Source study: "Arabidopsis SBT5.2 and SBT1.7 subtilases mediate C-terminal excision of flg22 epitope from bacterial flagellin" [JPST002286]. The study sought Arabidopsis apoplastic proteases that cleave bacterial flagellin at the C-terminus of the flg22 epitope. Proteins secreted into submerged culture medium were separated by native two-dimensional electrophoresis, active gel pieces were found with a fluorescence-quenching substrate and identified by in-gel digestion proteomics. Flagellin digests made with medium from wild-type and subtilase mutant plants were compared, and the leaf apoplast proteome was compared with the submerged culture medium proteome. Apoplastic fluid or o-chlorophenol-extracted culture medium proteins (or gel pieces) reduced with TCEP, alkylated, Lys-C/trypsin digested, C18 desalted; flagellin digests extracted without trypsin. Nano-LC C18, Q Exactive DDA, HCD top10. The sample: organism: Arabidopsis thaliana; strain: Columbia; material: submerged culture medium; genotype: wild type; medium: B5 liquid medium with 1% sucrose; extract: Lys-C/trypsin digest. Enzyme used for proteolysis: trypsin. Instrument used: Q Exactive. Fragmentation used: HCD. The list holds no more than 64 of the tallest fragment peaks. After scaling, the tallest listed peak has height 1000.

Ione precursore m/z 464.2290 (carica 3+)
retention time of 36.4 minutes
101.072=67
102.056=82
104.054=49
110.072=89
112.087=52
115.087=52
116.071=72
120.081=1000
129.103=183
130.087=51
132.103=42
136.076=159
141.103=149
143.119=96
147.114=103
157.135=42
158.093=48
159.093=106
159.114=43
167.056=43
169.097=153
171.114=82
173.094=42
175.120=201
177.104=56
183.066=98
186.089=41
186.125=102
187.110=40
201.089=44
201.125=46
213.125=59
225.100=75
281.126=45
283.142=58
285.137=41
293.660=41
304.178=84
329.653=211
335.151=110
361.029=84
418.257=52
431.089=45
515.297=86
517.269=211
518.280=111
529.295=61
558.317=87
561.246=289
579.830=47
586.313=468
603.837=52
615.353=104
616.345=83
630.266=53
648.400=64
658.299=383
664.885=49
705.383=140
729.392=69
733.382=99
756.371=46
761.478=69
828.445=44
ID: RFPQGFPPEC[Carbamidomethyl]R (firm)
Modified residues: carbamidomethylation on C10
Formula: C62H91N19O16S
Calculated mass: 1389.6612 Da
Precursor mass error: +2.9 ppm
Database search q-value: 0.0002
Measured neutral mass: 1389.665 Da
Fragment ions: immonium Q (101.072), immonium E (102.056), immonium R-NH3 (112.087), immonium F (120.081), y1-NH3 (158.093), y1 (175.120), internal-QG (186.089), y4 2+ (281.126), internal-PQG (283.142), b5 2+ (293.660), b2 (304.178), y5 2+ (329.653), y2 (335.151), b4 (529.295), a5 (558.317), y4 (561.246), b5 (586.313), y5 (658.299), a6 (705.383), b6 (733.382)